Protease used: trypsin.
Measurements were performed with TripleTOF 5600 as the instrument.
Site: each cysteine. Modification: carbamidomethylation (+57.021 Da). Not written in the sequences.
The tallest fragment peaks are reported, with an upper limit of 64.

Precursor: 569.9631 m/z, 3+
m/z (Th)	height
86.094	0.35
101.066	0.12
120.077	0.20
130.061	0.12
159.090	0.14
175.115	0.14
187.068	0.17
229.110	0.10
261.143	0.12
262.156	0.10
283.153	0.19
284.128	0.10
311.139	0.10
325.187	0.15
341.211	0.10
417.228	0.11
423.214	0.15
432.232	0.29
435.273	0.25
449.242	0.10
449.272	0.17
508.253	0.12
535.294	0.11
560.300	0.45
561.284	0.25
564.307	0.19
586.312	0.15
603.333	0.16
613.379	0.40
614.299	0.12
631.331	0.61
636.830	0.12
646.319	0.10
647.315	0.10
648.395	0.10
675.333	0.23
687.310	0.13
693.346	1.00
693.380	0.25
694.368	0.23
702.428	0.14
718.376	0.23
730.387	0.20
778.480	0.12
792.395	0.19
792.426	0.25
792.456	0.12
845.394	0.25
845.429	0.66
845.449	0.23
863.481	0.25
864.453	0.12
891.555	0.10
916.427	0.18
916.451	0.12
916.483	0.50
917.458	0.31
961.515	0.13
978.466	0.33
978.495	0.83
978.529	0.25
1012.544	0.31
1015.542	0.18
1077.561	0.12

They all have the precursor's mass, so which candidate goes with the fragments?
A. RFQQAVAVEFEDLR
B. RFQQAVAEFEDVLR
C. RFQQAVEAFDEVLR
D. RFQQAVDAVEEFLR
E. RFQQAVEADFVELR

Answer: D
The b and y ions that match come to 6 for A, 6 for B, 6 for C, 14 for D and 7 for E.

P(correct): 99%
Ion assignments: y3 435.27; y4 564.31; y5 693.35; y6 792.43; y8 978.50; y9 1077.56; b3 432.23; b4 560.30; b5 631.33; b6 730.39; b7 845.43; b7++ 423.21; b8 916.45; b9 1015.54; y5-H2O 675.33; y7-H2O 845.45; b5-NH3 614.30; a5 603.33; immonium L/I 86.09